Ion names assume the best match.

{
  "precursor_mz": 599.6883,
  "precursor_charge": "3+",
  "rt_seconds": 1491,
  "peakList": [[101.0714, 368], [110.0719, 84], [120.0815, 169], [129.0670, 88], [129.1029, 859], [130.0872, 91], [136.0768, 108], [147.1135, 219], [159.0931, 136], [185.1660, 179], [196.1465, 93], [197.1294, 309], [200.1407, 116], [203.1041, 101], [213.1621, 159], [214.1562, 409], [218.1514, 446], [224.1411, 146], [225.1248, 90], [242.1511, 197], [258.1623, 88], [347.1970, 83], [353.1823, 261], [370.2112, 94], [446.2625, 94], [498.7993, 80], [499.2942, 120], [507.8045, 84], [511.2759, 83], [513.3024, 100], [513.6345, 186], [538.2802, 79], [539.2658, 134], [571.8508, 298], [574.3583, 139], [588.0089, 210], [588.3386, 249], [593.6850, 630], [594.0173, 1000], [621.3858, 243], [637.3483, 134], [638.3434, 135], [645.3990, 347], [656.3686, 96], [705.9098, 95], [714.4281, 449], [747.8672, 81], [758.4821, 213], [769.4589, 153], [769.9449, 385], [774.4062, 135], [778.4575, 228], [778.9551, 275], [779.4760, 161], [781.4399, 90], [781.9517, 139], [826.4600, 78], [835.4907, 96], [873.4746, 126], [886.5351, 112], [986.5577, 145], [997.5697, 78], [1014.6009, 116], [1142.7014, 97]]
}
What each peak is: y1 147.1135, y2 218.1514, y3 347.1970, y4 446.2625, y5 574.3583, y6 645.3990, y7 758.4821, y8 886.5351, y9 1014.6009, y9 2+ 507.8045, y10 1142.7014, y10 2+ 571.8508, y11 2+ 621.3858, y12 2+ 714.4281, y13 2+ 778.4575, b2 242.1511, b3 370.2112, y1-H2O 129.1029, y1-NH3 130.0872, y2-H2O 200.1407, y9-NH3 997.5697, y9-H2O 2+ 498.7993, y9-NH3 2+ 499.2942, y12-NH3 2+ 705.9098, y13-H2O 2+ 769.4589, y13-NH3 2+ 769.9449, b2-H2O 224.1411, b2-NH3 225.1248, b3-NH3 353.1823, b4-H2O 538.2802, b4-NH3 539.2658, b5-H2O 637.3483, b13-NH3 2+ 781.9517, a1 101.0714, a2 214.1562, p-H2O 3+ 593.6850, p-NH3 3+ 594.0173, imm. W 159.0931, y13 2+ isotope 778.9551
Peptide candidates:
1. QLQWVKQQLAKVEAK	99%
Modified residues: none | Chemical formula: C82H137N23O22 | Theoretical neutral mass: 1796.0309 Da | Precursor error: +6.8 ppm | Matched intensity: 73% | Bonds covered: 13 of 14 | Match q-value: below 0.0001 | Order not shown by the fragments: Q1-L2

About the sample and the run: Biological source: Acididesulfobacillus acetoxydans. The sample: strain: DSM 29876; material: cells; medium: anoxic basal medium with glycerol and yeast extract; time: mid-exponential phase; treatment: sulfate as electron acceptor (20 mM sulfate). Proteins were subjected to digestion with trypsin. Instrument: Orbitrap Exploris 480; fragmentation: HCD.